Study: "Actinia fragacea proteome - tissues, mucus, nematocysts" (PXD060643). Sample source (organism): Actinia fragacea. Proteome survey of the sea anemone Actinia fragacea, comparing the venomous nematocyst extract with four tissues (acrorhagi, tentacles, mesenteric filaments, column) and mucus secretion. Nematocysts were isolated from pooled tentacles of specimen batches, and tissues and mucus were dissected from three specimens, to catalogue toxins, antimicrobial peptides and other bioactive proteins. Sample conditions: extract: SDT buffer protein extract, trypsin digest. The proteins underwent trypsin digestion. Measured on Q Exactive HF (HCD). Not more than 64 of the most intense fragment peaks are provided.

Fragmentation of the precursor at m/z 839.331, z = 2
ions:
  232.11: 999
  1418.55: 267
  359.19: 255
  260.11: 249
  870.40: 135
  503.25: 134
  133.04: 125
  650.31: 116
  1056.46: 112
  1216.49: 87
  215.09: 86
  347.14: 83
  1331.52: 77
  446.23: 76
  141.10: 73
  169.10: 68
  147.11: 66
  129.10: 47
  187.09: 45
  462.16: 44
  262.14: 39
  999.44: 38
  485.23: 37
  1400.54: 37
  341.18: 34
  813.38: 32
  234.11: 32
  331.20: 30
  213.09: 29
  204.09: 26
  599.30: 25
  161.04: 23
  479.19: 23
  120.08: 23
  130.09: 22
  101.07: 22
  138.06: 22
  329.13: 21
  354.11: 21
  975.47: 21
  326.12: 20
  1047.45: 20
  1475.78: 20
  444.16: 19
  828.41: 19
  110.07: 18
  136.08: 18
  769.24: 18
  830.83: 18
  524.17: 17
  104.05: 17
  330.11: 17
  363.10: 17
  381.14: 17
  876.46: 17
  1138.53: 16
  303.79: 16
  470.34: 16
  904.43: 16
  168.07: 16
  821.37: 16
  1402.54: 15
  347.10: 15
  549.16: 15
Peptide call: C[Carbamidomethyl]VSDC[Carbamidomethyl]GEGYFGSPDK [99%]
Calculated mass: 1676.6447 Da
Matched intensity: 79%
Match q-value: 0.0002
From protein: Deleted in malignant brain tumors 1 protein-like (LOC116299620, A0A6P8IDD0)
Location: 290-304
Stretches of unproven order: C1-V2
Fragment matches:
120.08 imm. F
129.10 y1-H2O
130.09 y1-NH3
133.04 a1
136.08 imm. Y
147.11 y1
213.09 internal PD
232.11 a2
260.11 b2
262.14 y2
329.13 b3-H2O
341.18 y3-H2O
347.10 internal C[Carbamidomethyl]GE
347.14 b3
359.19 y3
363.10 internal SDC[Carbamidomethyl]
444.16 b4-H2O
446.23 y4
462.16 b4
485.23 y5-H2O
503.25 y5
650.31 y6
813.38 y7
870.40 y8
999.44 y9
1056.46 y10
1216.49 y11
1331.52 y12
1400.54 y13-H2O
1418.55 y13